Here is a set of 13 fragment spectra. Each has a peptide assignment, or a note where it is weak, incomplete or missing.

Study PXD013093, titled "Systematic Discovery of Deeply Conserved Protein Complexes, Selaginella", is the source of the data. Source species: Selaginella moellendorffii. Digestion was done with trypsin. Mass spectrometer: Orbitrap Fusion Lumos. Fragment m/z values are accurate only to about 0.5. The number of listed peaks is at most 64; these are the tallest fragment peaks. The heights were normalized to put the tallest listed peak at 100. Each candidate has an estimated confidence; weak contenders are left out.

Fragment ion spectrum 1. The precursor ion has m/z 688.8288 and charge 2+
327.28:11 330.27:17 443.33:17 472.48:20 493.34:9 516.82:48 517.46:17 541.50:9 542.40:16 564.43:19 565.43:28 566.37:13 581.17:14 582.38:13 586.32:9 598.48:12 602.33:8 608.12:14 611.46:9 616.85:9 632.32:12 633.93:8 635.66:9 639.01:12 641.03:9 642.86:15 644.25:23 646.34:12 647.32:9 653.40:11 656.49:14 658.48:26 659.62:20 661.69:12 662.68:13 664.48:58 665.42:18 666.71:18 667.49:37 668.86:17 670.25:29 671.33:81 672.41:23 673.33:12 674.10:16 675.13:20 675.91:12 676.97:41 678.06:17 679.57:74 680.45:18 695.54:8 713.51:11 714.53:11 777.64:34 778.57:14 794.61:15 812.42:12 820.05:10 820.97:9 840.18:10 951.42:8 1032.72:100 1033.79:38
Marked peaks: {"b3-H2O": 327.28, "y9++": 516.82, "y4": 565.43, "y4 M+1": 566.37, "y10++": 581.17, "y5": 664.48, "y5 M+1": 665.42, "precursor-H2O++": 679.57, "b7-H2O": 695.54, "b7": 713.51, "y6": 777.64, "y6 M+1": 778.57, "b8-H2O": 794.61, "b8": 812.42, "y9": 1032.72, "y9 M+1": 1033.79}
Sequence: ESQPSAIVNEM(+15.99)R [low, 55%] / something unlisted [low, 45%]

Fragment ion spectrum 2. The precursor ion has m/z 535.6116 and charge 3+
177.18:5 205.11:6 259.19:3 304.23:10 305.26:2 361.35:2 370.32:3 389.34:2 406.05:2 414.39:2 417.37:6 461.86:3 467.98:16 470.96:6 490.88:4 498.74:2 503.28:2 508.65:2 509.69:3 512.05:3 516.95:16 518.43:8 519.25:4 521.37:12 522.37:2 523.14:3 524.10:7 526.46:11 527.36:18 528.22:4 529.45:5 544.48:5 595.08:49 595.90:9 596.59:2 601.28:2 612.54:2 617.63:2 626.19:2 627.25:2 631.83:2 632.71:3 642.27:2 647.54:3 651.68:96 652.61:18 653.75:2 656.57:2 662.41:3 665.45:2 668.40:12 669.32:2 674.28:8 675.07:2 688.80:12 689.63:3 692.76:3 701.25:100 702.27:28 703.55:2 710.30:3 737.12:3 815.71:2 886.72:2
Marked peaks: {"a2": 177.18, "b2": 205.11, "b3": 304.23, "y7++": 414.39, "b4": 417.37, "y12+++": 467.98, "y8++": 470.96, "y13+++": 516.95, "b5": 518.43, "y9++": 544.48, "y10++": 595.08, "y11++": 651.68, "b6": 665.45, "y12++": 701.25}
Sequence: GFVITFINTEGNHR [high, 95%]

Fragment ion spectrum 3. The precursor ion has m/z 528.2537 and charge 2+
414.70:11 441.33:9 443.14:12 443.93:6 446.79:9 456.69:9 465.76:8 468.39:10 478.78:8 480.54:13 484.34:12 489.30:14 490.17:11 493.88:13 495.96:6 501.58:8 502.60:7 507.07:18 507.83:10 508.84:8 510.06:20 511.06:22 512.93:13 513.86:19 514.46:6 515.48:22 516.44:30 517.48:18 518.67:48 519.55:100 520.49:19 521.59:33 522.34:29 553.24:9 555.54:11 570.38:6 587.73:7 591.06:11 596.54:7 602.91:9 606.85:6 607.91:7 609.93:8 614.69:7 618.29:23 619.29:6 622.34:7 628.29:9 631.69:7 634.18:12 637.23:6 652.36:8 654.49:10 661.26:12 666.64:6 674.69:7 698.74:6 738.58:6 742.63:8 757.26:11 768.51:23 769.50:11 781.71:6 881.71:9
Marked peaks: {"y7++": 441.33, "precursor-H2O++": 519.55, "y4": 553.24, "y5-NH3": 637.23, "y5": 654.49, "y6": 768.51, "y6 M+1": 769.50}
Sequence: SSINTYDQK [high, 85%] / something unlisted [very low, 15%]

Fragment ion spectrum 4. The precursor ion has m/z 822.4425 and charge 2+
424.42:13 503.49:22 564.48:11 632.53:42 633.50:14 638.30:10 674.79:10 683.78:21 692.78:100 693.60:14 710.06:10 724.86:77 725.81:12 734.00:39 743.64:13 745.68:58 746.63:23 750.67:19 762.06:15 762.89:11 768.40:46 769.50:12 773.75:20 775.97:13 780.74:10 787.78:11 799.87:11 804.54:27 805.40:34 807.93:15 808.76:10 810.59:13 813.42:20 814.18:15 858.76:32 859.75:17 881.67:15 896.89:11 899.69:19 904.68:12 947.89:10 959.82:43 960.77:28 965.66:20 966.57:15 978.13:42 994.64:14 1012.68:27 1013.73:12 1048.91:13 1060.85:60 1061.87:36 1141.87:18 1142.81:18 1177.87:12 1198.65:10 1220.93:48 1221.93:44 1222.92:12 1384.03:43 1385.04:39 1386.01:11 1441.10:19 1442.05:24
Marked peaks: no ion series assigned
Sequence: not identified

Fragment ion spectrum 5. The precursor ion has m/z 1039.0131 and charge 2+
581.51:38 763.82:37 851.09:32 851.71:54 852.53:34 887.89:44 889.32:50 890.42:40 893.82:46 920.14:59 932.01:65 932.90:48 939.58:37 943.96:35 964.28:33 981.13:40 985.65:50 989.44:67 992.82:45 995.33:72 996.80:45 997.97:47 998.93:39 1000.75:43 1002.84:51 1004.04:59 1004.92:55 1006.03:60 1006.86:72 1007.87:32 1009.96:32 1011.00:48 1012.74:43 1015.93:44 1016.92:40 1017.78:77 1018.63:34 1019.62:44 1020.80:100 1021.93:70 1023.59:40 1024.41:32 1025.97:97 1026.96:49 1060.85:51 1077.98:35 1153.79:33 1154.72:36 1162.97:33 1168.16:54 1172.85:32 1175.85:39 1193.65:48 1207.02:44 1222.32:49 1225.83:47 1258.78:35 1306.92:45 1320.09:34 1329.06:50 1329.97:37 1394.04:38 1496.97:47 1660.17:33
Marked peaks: {"y5": 581.51, "y10": 1060.85, "y11": 1175.85, "y12": 1306.92, "b14": 1496.97}
Sequence: IGEVENEMDPVGLIYPSSK [low, 50%] / something unlisted [low, 50%]

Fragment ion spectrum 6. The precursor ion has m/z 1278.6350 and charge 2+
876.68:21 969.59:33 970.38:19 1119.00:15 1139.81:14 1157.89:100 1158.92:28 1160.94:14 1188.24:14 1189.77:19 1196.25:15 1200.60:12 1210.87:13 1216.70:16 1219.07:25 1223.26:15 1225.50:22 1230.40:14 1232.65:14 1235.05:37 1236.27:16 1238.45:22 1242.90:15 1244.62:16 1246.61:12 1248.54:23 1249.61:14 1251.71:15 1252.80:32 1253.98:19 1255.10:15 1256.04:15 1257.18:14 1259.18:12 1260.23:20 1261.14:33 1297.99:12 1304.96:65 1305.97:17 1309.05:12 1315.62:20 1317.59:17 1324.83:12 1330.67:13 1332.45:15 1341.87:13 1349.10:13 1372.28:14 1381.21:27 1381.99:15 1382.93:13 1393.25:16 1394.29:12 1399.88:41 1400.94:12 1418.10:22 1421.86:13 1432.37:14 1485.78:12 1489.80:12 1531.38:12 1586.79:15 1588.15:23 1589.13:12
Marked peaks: no ion series assigned
Sequence: unknown

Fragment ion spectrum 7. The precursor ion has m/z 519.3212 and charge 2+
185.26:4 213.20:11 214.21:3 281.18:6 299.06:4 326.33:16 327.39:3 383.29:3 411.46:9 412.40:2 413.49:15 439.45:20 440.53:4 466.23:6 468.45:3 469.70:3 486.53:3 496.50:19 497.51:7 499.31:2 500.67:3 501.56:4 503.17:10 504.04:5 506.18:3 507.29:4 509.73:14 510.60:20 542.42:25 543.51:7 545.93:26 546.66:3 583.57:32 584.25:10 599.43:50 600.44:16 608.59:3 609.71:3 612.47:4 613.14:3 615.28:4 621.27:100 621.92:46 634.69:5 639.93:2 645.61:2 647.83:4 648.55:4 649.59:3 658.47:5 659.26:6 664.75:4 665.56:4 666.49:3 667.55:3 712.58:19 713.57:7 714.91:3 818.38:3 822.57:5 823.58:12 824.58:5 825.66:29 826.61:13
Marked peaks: {"a2": 185.26, "b2": 213.20, "b3": 326.33, "a4": 411.46, "y9++": 413.49, "b4": 439.45, "b4 M+1": 440.53, "a5": 468.45, "b5": 496.50, "b5 M+1": 497.51, "precursor-H2O++": 510.60, "y6": 542.42, "y6 M+1": 543.51, "y7": 599.43, "y7 M+1": 600.44, "y8": 712.58, "y8 M+1": 713.57, "y9": 825.66, "y9 M+1": 826.61}
Sequence: LVLIGPPGSGK [low, 45%] / something unlisted [low, 55%]

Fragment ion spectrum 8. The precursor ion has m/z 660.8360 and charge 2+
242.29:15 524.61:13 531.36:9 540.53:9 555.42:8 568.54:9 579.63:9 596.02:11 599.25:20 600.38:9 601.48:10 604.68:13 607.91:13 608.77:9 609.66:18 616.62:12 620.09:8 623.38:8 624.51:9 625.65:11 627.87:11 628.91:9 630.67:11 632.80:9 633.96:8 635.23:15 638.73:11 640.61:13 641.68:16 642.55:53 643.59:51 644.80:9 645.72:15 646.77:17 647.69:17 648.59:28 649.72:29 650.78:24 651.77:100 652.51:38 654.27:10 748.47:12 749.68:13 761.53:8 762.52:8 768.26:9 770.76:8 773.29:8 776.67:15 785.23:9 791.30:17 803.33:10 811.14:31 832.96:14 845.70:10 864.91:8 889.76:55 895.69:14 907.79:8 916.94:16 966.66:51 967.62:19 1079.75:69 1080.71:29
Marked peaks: {"b2": 242.29, "y9++": 540.53, "b5-H2O": 555.42, "y10++": 604.68, "precursor-H2O++": 651.77, "y6": 748.47, "y7": 895.69, "y8": 966.66, "y8 M+1": 967.62, "y9": 1079.75, "y9 M+1": 1080.71}
Sequence: LQIAM(+15.99)TENWAK [high, 90%]

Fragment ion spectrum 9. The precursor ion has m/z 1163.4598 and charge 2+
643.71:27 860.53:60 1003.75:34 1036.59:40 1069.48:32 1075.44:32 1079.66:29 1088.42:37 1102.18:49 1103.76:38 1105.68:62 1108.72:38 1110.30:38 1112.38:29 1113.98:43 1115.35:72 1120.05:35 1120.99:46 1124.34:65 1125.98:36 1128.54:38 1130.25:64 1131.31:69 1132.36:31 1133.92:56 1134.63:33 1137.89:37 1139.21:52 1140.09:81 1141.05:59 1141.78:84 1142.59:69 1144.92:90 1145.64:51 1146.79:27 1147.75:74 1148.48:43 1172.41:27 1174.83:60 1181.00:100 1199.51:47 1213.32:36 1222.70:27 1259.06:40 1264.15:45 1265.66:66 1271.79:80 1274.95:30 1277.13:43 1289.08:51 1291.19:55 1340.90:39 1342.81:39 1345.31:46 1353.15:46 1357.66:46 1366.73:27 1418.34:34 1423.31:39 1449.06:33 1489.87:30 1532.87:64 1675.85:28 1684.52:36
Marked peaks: no ion series assigned
Sequence: no confident match

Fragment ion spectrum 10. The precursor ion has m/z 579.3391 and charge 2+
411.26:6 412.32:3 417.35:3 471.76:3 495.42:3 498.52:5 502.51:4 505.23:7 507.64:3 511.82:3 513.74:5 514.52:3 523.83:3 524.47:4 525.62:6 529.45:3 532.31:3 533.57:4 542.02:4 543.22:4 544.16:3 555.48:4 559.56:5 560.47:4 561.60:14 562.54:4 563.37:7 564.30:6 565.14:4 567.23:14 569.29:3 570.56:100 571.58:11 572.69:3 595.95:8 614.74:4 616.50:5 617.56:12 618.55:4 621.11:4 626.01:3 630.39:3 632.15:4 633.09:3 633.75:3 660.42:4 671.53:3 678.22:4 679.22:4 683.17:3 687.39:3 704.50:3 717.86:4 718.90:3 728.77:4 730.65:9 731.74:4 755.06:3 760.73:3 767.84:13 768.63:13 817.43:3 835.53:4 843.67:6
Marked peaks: no ion series assigned
Sequence: not identified

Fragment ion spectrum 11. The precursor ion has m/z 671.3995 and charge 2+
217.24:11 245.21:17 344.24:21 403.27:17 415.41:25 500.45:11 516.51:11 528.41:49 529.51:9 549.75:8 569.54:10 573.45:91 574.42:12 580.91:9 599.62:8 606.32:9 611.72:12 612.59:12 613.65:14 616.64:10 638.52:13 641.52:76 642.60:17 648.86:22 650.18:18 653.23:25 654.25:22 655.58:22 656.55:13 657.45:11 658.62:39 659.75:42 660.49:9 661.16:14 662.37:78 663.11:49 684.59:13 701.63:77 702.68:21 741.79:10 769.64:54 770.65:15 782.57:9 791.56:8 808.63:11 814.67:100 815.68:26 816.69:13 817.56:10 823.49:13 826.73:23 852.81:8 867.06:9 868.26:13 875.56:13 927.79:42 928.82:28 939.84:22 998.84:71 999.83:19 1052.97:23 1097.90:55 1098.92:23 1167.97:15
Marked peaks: {"a2": 217.24, "b2": 245.21, "b4": 415.41, "y4": 516.51, "b5": 528.41, "b5 M+1": 529.51, "y10++": 549.75, "y5": 573.45, "y5 M+1": 574.42, "a6": 613.65, "b6": 641.52, "b6 M+1": 642.60, "precursor-H2O++": 662.37, "y6-NH3": 684.59, "y6": 701.63, "y6 M+1": 702.68, "b7": 769.64, "b7 M+1": 770.65, "b8-H2O": 808.63, "y7": 814.67, "y7 M+1": 815.68, "b8": 826.73, "y8": 927.79, "y8 M+1": 928.82, "b9": 939.84, "y9": 998.84, "y9 M+1": 999.83, "b10": 1052.97, "y10": 1097.90, "y10 M+1": 1098.92, "b11": 1167.97}
Sequence: PFVALLQGLLDR [high, 90%]

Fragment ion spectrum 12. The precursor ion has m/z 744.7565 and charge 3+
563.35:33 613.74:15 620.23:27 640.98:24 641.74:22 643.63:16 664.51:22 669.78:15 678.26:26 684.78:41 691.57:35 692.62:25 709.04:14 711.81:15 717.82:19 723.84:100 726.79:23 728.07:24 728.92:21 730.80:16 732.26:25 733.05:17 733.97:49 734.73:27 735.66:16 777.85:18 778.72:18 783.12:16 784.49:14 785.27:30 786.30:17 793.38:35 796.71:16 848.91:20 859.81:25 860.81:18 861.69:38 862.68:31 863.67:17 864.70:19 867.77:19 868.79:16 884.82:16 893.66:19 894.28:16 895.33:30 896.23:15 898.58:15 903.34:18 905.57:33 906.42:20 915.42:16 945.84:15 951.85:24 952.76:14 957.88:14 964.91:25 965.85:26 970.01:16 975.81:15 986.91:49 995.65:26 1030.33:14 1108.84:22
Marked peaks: no ion series assigned
Sequence: no reliable match

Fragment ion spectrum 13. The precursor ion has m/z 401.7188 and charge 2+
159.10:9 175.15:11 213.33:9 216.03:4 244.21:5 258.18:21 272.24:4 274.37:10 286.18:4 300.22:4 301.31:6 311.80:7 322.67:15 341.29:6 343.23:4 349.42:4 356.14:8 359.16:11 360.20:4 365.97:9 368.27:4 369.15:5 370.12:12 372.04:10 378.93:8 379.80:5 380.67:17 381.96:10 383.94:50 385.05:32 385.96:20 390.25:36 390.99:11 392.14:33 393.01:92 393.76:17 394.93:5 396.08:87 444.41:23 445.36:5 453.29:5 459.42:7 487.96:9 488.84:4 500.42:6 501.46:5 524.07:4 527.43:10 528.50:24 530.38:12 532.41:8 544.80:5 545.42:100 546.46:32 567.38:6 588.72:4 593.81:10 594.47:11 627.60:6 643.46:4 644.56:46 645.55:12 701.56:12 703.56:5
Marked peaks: {"b2": 159.10, "b3": 258.18, "b4-H2O": 341.29, "b4": 359.16, "precursor-H2O++": 393.01, "y4": 444.41, "y4 M+1": 445.36, "b6": 527.43, "y5": 545.42, "y5 M+1": 546.46, "y6": 644.56, "y6 M+1": 645.55, "y7": 701.56}
Sequence: TGVTPAEK [moderate, 70%] / something unlisted [very low, 30%]